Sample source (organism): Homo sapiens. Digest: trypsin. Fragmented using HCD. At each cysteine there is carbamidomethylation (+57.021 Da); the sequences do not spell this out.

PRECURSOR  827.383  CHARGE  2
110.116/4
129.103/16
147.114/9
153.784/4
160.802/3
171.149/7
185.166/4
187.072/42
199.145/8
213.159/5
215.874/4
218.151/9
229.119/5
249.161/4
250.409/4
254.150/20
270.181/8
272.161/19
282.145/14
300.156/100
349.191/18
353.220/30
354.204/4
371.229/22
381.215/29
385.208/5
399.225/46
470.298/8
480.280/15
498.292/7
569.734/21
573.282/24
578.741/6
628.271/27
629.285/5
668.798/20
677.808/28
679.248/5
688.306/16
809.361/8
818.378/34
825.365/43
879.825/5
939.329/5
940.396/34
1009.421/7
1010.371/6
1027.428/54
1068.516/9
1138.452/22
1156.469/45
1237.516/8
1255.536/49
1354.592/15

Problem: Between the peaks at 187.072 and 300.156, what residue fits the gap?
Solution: The gap equals 113.084 and corresponds to leucine or isoleucine (L/I), which has a residue mass of 113.084.

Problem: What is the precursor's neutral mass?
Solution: 1652.751 Da, which is the difference m/z − 1.00728 multiplied by 2.

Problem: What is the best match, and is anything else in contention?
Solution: EGIVVESN(+0.98)HDSHMAK (prob. 0.99)

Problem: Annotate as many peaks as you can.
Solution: 147.114 (y1), 218.151 (y2), 349.191 (y3), 573.282 (y5), 688.306 (y6), 825.365 (y7), 940.396 (y8), 1027.428 (y9), 1156.469 (y10), 578.741 (y10++), 1255.536 (y11), 628.271 (y11++), 677.808 (y12++), 187.072 (b2), 300.156 (b3), 399.225 (b4), 498.292 (b5), 129.103 (y1-H2O), 1009.421 (y9-H2O), 1138.452 (y10-H2O), 569.734 (y10-H2O++), 668.798 (y12-H2O++), 282.145 (b3-H2O), 381.215 (b4-H2O), 480.280 (b5-H2O), 272.161 (a3), 371.229 (a4), 470.298 (a5), 818.378 (precursor-H2O++), 171.149 (internal VV-CO), 185.166 (internal IV-CO), 199.145 (internal VV), 213.159 (internal IV), 229.119 (internal VE), 270.181 (internal GIV)

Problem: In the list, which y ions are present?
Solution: y1, y2, y3, y5, y6, y7, y8, y9, y10, y11 and y12.

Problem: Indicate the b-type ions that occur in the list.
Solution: b2, b3, b4 and b5.